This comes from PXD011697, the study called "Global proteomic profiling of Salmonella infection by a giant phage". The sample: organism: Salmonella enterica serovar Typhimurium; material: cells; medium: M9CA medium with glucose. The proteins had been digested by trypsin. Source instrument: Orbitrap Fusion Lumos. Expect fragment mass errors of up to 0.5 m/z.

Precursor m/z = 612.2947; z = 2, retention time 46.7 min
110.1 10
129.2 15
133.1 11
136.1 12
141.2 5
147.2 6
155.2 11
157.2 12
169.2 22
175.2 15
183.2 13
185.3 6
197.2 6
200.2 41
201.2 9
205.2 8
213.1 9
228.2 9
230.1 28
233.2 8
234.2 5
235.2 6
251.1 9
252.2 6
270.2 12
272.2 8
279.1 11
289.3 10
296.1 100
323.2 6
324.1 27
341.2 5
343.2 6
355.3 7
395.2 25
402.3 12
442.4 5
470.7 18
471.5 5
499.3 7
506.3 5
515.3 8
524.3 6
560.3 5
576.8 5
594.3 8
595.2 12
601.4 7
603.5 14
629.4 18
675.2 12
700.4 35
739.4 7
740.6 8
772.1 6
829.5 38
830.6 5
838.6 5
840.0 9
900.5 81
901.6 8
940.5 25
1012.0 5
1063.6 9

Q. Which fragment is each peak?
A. 175.2: y1, 289.3: y2, 402.3: y3, 515.3: y4, 629.4: y5, 700.4: y6, 829.5: y7, 900.5: y8, 1063.6: y9, 324.1: b2, 395.2: b3, 524.3: b4, 595.2: b5, 157.2: y1-H2O, 272.2: y2-NH3, 506.3: b4-H2O, 133.1: a1, 296.1: a2, 603.5: parent-H2O++, 136.1: immonium Y, 830.6: y7 iso1, 901.6: y8 iso1

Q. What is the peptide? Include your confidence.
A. C[+57.0215]YAEANLLNR (very strong, 99%)

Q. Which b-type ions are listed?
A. b2, b3, b4 and b5.

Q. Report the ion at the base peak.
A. m/z 296.1, ion a2, the first 2 residues (CY), charge 1+, minus CO.

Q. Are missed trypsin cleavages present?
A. None were missed.